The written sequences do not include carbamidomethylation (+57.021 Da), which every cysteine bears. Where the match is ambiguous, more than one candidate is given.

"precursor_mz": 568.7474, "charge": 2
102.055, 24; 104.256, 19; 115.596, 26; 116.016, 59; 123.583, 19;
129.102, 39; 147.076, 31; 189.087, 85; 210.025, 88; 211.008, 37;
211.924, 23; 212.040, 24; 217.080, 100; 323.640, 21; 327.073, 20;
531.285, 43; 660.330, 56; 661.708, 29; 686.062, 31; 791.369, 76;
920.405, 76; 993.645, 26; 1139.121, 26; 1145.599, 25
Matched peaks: 102.055 [imm E] | 147.076 [y1] | 189.087 [a2] | 217.080 [b2] | 531.285 [y4] | 660.330 [y5] | 791.369 [y6] | 920.405 [y7]
Call: SEEMEDRLQ
Confidence: 99%
Other candidates: none found
Molecular formula: C44H73N13O20S
From protein: Ribonuclease inhibitor (RNH1, P13489)
Position in protein: 440-448
Protein's organism: Homo sapiens
Cleavage: one end was not made by the enzyme
Order taken from the database: S1-E2, D6-L8

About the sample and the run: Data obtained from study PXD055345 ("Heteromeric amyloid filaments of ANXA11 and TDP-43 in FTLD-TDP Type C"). Organism of origin: Homo sapiens. Protease used: chymotrypsin. The peptide ions were fragmented by HCD; the mass spectrometer was Q Exactive Plus.